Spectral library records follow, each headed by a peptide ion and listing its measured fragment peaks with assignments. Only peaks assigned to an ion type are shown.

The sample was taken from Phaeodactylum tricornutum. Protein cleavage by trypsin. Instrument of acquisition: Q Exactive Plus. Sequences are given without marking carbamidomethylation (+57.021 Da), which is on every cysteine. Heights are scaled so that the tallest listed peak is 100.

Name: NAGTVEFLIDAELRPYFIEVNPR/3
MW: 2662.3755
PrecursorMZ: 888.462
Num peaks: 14
186.087 86 b2
272.171 18 y2
802.438 74 y13(2+)
859.949 22 y14(2+)
916.485 42 y15(2+)
973.025 40 y16(2+)
1043.520 22 b10-NH3
1046.556 51 y17(2+)
1111.083 39 y18(2+)
1111.588 100 y18(2+) M+1
1134.593 18 y9
1160.619 44 y19(2+)
1211.138 16 y20(2+)
1239.657 53 y21(2+)
Match confidence: high